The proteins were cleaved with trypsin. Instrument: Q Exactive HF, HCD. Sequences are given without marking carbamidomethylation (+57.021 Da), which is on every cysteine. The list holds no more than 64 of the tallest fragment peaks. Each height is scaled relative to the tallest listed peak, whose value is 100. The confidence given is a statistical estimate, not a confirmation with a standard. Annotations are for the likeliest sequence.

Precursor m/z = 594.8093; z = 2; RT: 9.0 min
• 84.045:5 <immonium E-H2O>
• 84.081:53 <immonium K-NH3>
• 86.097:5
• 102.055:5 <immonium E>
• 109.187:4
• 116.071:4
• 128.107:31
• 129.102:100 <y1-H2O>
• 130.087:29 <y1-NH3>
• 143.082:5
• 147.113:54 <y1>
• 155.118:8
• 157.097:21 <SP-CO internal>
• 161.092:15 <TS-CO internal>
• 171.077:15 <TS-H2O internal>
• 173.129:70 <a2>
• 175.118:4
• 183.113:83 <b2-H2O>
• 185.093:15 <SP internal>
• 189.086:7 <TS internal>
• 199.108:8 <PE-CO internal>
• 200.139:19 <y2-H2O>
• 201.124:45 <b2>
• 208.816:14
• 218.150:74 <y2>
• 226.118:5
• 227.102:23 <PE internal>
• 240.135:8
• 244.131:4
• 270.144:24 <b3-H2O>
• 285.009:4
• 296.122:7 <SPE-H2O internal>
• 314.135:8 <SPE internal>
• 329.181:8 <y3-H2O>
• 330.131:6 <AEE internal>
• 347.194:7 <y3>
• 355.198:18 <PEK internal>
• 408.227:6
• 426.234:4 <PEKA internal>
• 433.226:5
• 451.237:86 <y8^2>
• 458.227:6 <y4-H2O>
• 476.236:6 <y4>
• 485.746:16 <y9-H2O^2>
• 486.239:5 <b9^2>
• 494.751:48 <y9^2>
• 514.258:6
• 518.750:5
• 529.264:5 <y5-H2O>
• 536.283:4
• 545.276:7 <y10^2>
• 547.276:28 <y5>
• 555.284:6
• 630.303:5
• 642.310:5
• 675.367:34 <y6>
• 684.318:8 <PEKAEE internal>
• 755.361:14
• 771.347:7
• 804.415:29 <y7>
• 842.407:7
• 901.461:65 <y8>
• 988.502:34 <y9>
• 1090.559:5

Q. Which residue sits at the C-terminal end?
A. K, lysine.

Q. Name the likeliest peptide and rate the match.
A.
#1 VTSPEKAEEAK (99%)

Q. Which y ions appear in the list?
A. y1, y2, y3, y4, y5, y6, y7, y8, y9 and y10.